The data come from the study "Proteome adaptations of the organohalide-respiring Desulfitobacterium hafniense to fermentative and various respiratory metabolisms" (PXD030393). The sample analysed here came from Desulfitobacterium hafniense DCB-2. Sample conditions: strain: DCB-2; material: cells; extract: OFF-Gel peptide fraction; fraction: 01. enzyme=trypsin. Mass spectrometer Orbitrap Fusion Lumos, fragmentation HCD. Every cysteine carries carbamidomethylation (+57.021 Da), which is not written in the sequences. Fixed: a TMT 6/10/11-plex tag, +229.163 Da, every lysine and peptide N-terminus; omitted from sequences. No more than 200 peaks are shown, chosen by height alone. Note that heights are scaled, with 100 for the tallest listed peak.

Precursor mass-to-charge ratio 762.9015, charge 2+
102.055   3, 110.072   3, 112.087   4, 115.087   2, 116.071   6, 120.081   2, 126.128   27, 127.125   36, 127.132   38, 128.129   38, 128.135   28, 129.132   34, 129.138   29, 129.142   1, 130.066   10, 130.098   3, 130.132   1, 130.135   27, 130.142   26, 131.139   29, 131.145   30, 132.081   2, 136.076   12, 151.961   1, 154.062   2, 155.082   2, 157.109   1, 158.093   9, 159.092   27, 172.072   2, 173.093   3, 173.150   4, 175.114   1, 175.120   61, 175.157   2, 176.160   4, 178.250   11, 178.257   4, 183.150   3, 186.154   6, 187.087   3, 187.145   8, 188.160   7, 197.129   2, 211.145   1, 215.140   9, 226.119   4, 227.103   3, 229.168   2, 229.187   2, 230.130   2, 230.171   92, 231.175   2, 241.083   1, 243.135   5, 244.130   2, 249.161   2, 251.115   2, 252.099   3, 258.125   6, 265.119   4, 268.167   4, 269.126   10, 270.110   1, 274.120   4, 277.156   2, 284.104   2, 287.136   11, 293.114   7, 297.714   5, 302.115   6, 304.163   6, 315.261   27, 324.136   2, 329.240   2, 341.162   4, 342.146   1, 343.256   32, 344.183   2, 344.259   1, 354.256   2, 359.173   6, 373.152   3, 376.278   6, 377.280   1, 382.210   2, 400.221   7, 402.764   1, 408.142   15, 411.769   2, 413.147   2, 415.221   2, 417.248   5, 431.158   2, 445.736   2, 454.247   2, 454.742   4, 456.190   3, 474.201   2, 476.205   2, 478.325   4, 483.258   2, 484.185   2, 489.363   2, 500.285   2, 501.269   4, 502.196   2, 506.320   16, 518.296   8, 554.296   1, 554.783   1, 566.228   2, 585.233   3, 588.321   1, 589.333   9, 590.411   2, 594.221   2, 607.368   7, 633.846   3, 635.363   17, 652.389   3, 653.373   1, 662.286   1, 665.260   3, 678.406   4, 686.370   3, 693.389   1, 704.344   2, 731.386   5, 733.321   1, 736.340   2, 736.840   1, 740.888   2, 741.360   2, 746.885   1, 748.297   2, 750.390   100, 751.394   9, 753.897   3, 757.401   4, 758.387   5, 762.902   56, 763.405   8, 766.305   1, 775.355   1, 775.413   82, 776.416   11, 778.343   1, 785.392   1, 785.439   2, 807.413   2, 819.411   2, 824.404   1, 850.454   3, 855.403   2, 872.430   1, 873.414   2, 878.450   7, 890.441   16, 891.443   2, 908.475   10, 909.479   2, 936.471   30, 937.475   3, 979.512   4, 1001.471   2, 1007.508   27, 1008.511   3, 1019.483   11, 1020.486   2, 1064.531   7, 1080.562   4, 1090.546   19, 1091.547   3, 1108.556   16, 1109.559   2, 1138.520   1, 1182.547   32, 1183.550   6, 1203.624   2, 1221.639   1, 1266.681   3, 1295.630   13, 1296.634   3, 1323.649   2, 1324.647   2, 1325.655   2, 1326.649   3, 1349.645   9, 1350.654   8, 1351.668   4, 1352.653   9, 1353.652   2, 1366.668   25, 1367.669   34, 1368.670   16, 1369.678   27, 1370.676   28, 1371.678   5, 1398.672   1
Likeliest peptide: LYEDWATLER (confidence 0.99)
Modifications: only the fixed ones; Chemical formula: C67[13C]4H106N15[15N]O21; Monoisotopic mass: 1523.7823 Da; Intensity explained: 75%; Cleavages seen: 9 of 9; Protein: Swt1-like HEPN domain-containing protein (Dhaf_0639, B8FV58); Protein positions: 533-542; Organism: Desulfitobacterium hafniense; Measured neutral mass: 1523.788 Da; Residues whose order the peaks leave open: none
Marked peaks:
175.120: y1
304.163: y2
417.248: y3
518.296: y4
589.333: y5
775.413: y6
890.441: y7
1019.483: y8
1182.547: y9
343.256: b1
506.320: b2
635.363: b3
750.390: b4
936.471: b5
1007.508: b6
1108.556: b7
1221.639: b8
157.109: y1-H2O
158.093: y1-NH3
287.136: y2-NH3
400.221: y3-NH3
500.285: y4-H2O
501.269: y4-NH3
757.401: y6-H2O
758.387: y6-NH3
872.430: y7-H2O
873.414: y7-NH3
1001.471: y8-H2O
1090.546: b7-H2O
1203.624: b8-H2O
315.261: a1
478.325: a2
607.368: a3
908.475: a5
979.512: a6
1080.562: a7
753.897: precursor-H2O++
762.902: precursor++
155.082: int. AT-H2O
173.093: int. AT
187.145: int. TL-CO
197.129: int. TL-H2O
215.140: int. TL
230.130: int. WA-CO
243.135: int. LE
258.125: int. WA
265.119: int. YE-CO
274.120: int. DW-CO
293.114: int. YE
302.115: int. DW
341.162: int. WAT-H2O
344.183: int. TLE
359.173: int. WAT
373.152: int. DWA
408.142: int. YED
413.147: int. EDW-H2O
415.221: int. ATLE
431.158: int. EDW
474.201: int. DWAT
502.196: int. EDWA
594.221: int. YEDW
102.055: imm E
112.087: imm R-NH3
136.076: imm Y
159.092: imm W
230.171: whole tag
126.128: tag reporter
127.125: tag reporter
127.132: tag reporter
128.129: tag reporter
128.135: tag reporter
129.132: tag reporter
129.138: tag reporter
129.142: tag reporter
130.132: tag reporter
130.135: tag reporter
130.142: tag reporter
131.139: tag reporter
131.145: tag reporter
231.175: whole tag iso1
344.259: b1 iso1
751.394: b4 iso1
763.405: precursor++ iso1
776.416: y6 iso1
891.443: y7 iso1
909.479: a5 iso1
937.475: b5 iso1
1008.511: b6 iso1
1020.486: y8 iso1
1091.547: b7-H2O iso1
1109.559: b7 iso1
1183.550: y9 iso1